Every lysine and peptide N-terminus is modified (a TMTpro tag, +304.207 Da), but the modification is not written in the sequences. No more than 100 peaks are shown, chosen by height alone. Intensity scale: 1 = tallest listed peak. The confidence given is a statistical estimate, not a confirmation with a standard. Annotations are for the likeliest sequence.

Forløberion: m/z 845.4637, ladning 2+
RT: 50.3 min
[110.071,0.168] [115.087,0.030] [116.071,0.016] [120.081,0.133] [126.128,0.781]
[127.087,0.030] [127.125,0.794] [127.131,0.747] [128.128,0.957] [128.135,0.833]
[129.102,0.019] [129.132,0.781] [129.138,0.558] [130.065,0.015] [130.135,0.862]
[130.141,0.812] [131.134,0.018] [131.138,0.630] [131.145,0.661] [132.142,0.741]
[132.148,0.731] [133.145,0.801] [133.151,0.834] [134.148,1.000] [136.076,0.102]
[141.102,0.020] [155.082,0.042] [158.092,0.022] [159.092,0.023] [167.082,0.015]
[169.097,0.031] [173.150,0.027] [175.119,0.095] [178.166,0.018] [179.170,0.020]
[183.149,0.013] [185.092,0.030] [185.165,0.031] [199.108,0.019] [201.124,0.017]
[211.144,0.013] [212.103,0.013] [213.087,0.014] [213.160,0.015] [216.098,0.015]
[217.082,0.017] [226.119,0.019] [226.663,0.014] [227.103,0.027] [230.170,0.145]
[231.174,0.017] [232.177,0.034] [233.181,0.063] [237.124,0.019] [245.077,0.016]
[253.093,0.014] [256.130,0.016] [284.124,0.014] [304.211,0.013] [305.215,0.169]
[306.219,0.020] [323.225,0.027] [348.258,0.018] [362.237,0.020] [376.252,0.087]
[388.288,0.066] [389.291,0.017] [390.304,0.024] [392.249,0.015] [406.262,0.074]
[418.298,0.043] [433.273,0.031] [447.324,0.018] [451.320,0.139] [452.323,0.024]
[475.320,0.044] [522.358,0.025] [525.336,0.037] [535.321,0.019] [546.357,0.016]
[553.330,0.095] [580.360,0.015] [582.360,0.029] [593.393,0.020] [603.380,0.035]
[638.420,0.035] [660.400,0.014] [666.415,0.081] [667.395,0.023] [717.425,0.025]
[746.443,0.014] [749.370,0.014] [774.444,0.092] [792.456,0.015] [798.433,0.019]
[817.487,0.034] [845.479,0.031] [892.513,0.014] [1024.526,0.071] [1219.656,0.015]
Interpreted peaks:
ion	m/z
immonium F	120.081
reporter	126.128
reporter	127.125
reporter	127.131
reporter	128.128
reporter	128.135
reporter	129.132
reporter	129.138
reporter	130.135
reporter	130.141
reporter	131.134
reporter	131.138
reporter	131.145
reporter	132.142
reporter	132.148
reporter	133.145
reporter	133.151
reporter	134.148
cleaved tag	305.215
cleaved tag iso1	306.219
b1	406.262
y1	451.320
y1 iso1	452.323
a2	525.336
b2-H2O	535.321
b2	553.330
y2	580.360
a3	638.420
b3	666.415
y3	667.395
y4	798.433
b5	892.513
y6	1024.526
Candidate: TFLPEMSEK 90%
Mods: only the fixed ones
Chemical formula: C64[13C]14H126N12[15N]4O22S
Precursor mass error: -10.4 ppm
Share of listed intensity explained: 87%
Species: Homo sapiens
Stretches of unproven order: P4-E5

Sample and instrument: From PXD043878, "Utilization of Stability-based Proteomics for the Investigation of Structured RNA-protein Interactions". In terms of species, the sample is from Homo sapiens. Sample details: strain: LNCaP; material: nuclear lysate. Cleavage enzyme: trypsin. The spectra come from Orbitrap Exploris 480, and fragmentation was by HCD.